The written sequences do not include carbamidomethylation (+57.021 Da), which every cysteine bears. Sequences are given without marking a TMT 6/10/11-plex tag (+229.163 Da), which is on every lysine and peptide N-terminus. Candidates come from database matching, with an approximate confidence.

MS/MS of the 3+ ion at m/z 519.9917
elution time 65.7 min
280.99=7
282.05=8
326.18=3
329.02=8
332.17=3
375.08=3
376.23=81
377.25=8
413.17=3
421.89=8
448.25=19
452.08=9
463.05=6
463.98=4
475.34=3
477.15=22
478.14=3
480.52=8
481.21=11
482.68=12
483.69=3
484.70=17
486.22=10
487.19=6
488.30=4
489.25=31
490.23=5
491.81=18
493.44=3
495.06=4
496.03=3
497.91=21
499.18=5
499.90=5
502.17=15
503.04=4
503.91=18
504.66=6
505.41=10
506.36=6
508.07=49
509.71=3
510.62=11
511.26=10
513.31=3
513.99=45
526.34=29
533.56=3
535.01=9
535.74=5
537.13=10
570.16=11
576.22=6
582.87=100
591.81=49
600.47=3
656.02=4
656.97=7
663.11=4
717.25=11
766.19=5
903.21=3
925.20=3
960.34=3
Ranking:
  NILPVESSLK (confidence 98%)
Calculated monoisotopic mass: 1556.9543 Da
Matched intensity: 51%
Backbone bonds with an ion: 5 of 9
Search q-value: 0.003
Source protein: Myocardin-related transcription factor A (Mrtfa, Q8K4J6)
Organism: Mus musculus
Measured neutral mass: 1556.953 Da
Annotation: y1 376.23, y1 M+1 377.25, b6^2 448.25, b7-H2O^2 482.68, y2 489.25, y2 M+1 490.23, b7^2 491.81, precursor-H2O^3 513.99, b8-H2O^2 526.34, b3 570.16, y3 576.22, b9-H2O^2 582.87, b9^2 591.81

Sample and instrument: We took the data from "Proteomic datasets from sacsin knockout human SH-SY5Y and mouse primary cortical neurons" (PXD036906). The sample was taken from Mus musculus. Proteolytic enzyme: trypsin. Acquired with CID fragmentation. MS2 resolution: low (0.5 m/z tolerance).